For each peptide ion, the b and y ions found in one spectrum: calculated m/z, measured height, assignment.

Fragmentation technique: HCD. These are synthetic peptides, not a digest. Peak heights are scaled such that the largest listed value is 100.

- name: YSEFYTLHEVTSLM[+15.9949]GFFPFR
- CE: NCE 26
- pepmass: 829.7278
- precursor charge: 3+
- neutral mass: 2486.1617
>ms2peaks
175.119 = 7 y1
251.103 = 29 b2
283.658 = 1 y4 2+
322.187 = 3 y2
380.145 = 15 b3
419.240 = 51 y3
459.221 = 21 y7 2+
515.763 = 15 y8 2+
521.237 = 1 b8 2+
527.214 = 10 b4
559.279 = 5 y9 2+
566.309 = 48 y4
585.759 = 8 b9 2+
609.802 = 8 y10 2+
635.293 = 5 b10 2+
685.817 = 6 b11 2+
690.277 = 3 b5
713.377 = 22 y5
729.333 = 5 b12 2+
770.398 = 100 y6
785.875 = 5 b13 2+
792.387 = 13 y13 2+
848.929 = 5 y14 2+
859.393 = 8 b14 2+
887.903 = 5 b15 2+
899.453 = 15 y15 2+
917.434 = 66 y7
961.438 = 3 b16 2+
980.985 = 24 y16 2+
1030.518 = 10 y8
1034.972 = 1 b17 2+
1041.468 = 3 b8
1054.519 = 24 y17 2+
1117.550 = 14 y9
1119.040 = 26 y18 2+
1162.556 = 22 y19 2+
1170.510 = 8 b9
1218.598 = 15 y10
1269.579 = 14 b10
1317.666 = 4 y11
1370.626 = 9 b11
1446.709 = 3 y12
1457.658 = 5 b12
1570.742 = 2 b13

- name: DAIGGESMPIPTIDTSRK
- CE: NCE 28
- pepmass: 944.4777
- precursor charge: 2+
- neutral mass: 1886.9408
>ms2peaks
147.113 = 2 y1
187.071 = 6 b2
300.155 = 7 b3
357.177 = 7 b4
414.198 = 2 b5
491.294 = 10 y4
543.241 = 9 b6
564.325 = 4 y10 2+
606.321 = 12 y5
630.273 = 13 b7
673.361 = 2 y12 2+
719.405 = 2 y6
737.882 = 2 y13 2+
761.313 = 13 b8
766.393 = 9 y14 2+
794.904 = 17 y15 2+
851.446 = 14 y16 2+
858.366 = 2 b9
886.964 = 13 y17 2+
917.505 = 77 y8
971.450 = 9 b10
1030.589 = 3 y9
1127.642 = 100 y10
1258.682 = 8 y11
1345.714 = 14 y12
1531.778 = 2 y14
1588.800 = 3 y15

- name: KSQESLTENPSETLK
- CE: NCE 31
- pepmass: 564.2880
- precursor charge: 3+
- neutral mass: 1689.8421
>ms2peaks
147.113 = 7 y1
216.134 = 1 b2
260.197 = 4 y2
337.690 = 35 y6 2+
344.193 = 1 b3
361.245 = 7 y3
387.703 = 6 b7 2+
394.711 = 3 y7 2+
473.235 = 6 b4
490.287 = 5 y4
509.246 = 1 b9 2+
560.267 = 20 b5
577.319 = 19 y5
673.352 = 31 b6
674.372 = 100 y6
738.365 = 2 y13 2+
774.399 = 17 b7
788.415 = 26 y7
903.442 = 19 b8
917.457 = 11 y8
1017.485 = 6 b9
1018.505 = 7 y9

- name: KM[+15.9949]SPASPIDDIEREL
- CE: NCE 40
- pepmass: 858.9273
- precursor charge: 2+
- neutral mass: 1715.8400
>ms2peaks
132.102 = 4 y1
276.138 = 18 b2
363.170 = 11 b3
417.246 = 48 y3
546.288 = 27 y4
550.285 = 9 y9 2+
593.801 = 5 y10 2+
618.292 = 7 b6
659.372 = 84 y5
774.399 = 86 y6
889.426 = 32 y7
1002.510 = 16 y8
1099.563 = 100 y9
1186.595 = 34 y10
1257.632 = 21 y11
1354.685 = 46 y12
1441.717 = 16 y13

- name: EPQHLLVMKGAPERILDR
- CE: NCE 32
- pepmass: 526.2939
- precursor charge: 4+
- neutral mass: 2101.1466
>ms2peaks
175.119 = 19 y1
227.103 = 1 b2
290.146 = 1 y2
300.175 = 1 y7 3+
336.711 = 5 y5 2+
355.161 = 1 b3
385.560 = 8 y10 3+
403.230 = 2 y3
429.240 = 10 y11 3+
449.759 = 8 y7 2+
462.262 = 7 y12 3+
485.277 = 5 y8 2+
499.957 = 7 y13 3+
513.788 = 100 y9 2+
516.314 = 2 y4
537.652 = 7 y14 3+
567.310 = 1 b10 2+
567.315 = 1 b15 3+
577.836 = 45 y10 2+
583.338 = 16 y15 3+
605.304 = 1 b5
626.024 = 2 y16 3+
643.352 = 35 b17 3+
643.356 = 35 y11 2+
658.375 = 1 y17 3+
692.890 = 11 y12 2+
718.388 = 1 b6
749.432 = 5 y13 2+
801.458 = 2 y6
805.974 = 3 y14 2+
817.457 = 1 b7
948.497 = 1 b8

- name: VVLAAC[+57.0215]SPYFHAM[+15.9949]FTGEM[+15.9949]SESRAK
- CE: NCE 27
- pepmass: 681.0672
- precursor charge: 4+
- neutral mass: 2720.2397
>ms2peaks
147.113 = 7 y1
199.144 = 100 b2
312.228 = 41 b3
383.265 = 13 b4
412.700 = 4 y7 2+
454.302 = 7 b5
461.283 = 6 y4
674.301 = 31 y17 3+
703.308 = 43 y12 2+
703.312 = 43 y18 3+
756.655 = 46 y19 3+
780.334 = 69 y20 3+
804.014 = 52 y21 3+
805.878 = 6 b14 2+
807.356 = 11 y14 2+
824.393 = 6 y7
841.708 = 48 y22 3+
880.890 = 8 y15 2+
962.422 = 8 y16 2+
1010.948 = 59 y17 2+
1022.952 = 11 b18 2+
1054.464 = 36 y18 2+
1134.480 = 19 y19 2+
1169.998 = 15 y20 2+
1205.517 = 5 y21 2+

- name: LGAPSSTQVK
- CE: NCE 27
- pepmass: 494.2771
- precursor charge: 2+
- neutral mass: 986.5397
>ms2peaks
147.113 = 2 y1
171.113 = 29 b2
242.150 = 16 b3
246.181 = 1 y2
325.179 = 1 y6 2+
339.203 = 1 b4
373.706 = 100 y7 2+
409.224 = 17 y8 2+
426.235 = 1 b5
437.735 = 1 y9 2+
475.287 = 1 y4
513.267 = 1 b6
562.320 = 4 y5
614.314 = 1 b7
649.352 = 9 y6
742.373 = 1 b8
746.404 = 43 y7
817.441 = 4 y8
841.441 = 1 b9
874.463 = 14 y9

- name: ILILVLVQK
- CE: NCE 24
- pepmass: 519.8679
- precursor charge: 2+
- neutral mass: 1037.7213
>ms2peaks
147.113 = 6 y1
227.175 = 76 b2
340.259 = 8 b3
374.240 = 29 y3
406.784 = 9 y7 2+
453.344 = 9 b4
487.324 = 11 y4
552.412 = 6 b5
586.392 = 23 y5
699.476 = 46 y6
812.560 = 100 y7
925.644 = 11 y8

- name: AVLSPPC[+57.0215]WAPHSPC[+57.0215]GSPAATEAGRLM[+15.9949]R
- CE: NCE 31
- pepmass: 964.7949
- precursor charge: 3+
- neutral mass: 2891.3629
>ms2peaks
171.113 = 45 b2
175.119 = 11 y1
284.197 = 34 b3
371.229 = 22 b4
468.282 = 3 b5
795.380 = 26 y15 2+
809.369 = 26 b15 2+
838.896 = 17 y16 2+
907.425 = 11 y17 2+
911.444 = 3 b8
955.952 = 100 y18 2+
982.482 = 5 b9
991.470 = 28 y19 2+
1084.510 = 15 y20 2+
1164.525 = 10 y21 2+
1213.052 = 39 y22 2+
1229.573 = 61 b24 2+
1261.578 = 74 y23 2+
1305.094 = 25 y24 2+
1361.636 = 12 y25 2+

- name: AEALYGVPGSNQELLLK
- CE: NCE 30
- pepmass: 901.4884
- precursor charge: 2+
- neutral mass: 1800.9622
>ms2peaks
147.113 = 7 y1
201.087 = 17 b2
260.197 = 6 y2
272.124 = 40 b3
385.208 = 11 b4
486.365 = 4 y4
549.811 = 9 y10 2+
605.293 = 6 b6
704.361 = 5 b7
945.468 = 9 b10
1098.615 = 100 y10
1254.705 = 20 y12
1417.769 = 8 y13

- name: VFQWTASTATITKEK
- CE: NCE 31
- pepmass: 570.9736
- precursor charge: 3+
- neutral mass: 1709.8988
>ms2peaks
147.113 = 43 y1
247.144 = 92 b2
276.155 = 10 y2
309.695 = 6 y5 2+
360.219 = 13 y6 2+
375.203 = 46 b3
395.737 = 8 y7 2+
404.250 = 22 y3
446.261 = 8 y8 2+
489.777 = 28 y9 2+
505.298 = 81 y4
525.295 = 39 y10 2+
561.282 = 8 b4
575.819 = 61 y11 2+
618.382 = 40 y5
662.330 = 7 b5
668.859 = 100 y12 2+
719.430 = 68 y6
732.888 = 44 y13 2+
790.467 = 49 y7
806.422 = 32 y14 2+
891.515 = 41 y8
978.547 = 64 y9
1049.584 = 58 y10
1150.631 = 56 y11
1336.711 = 15 y12

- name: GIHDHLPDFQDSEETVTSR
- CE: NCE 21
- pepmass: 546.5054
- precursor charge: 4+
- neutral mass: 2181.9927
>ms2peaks
171.113 = 2 b2
175.119 = 6 y1
231.637 = 10 y4 2+
262.151 = 15 y2
282.161 = 15 y5 2+
308.172 = 1 b3
337.174 = 9 b6 2+
346.682 = 6 y6 2+
363.199 = 100 y3
411.204 = 4 y7 2+
423.199 = 1 b4
425.863 = 5 b11 3+
454.874 = 4 b12 3+
462.267 = 54 y4
497.888 = 4 b13 3+
516.749 = 6 b9 2+
540.902 = 13 b14 3+
560.258 = 5 b5
563.315 = 62 y5
574.585 = 13 b15 3+
638.291 = 67 b11 2+
681.807 = 49 b12 2+
692.357 = 33 y6
746.329 = 65 b13 2+
755.836 = 1 y13 2+
770.394 = 27 b7
810.850 = 42 b14 2+
821.400 = 7 y7
861.374 = 21 b15 2+
885.421 = 2 b8
1032.490 = 2 b9
1160.548 = 2 b10

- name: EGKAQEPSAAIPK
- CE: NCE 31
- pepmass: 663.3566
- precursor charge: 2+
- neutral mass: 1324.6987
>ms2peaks
147.113 = 7 y1
244.166 = 100 y2
315.166 = 4 b3
357.250 = 4 y3
386.203 = 10 b4
428.287 = 2 y4
449.717 = 2 b9 2+
485.235 = 3 b10 2+
499.324 = 1 y5
514.262 = 5 b5
541.777 = 1 b11 2+
570.325 = 7 y11 2+
586.356 = 1 y6
598.835 = 6 y12 2+
643.305 = 11 b6
683.409 = 21 y7
812.451 = 10 y8
827.389 = 1 b8
898.427 = 2 b9
940.510 = 9 y9
969.464 = 12 b10
1011.547 = 17 y10
1082.548 = 27 b11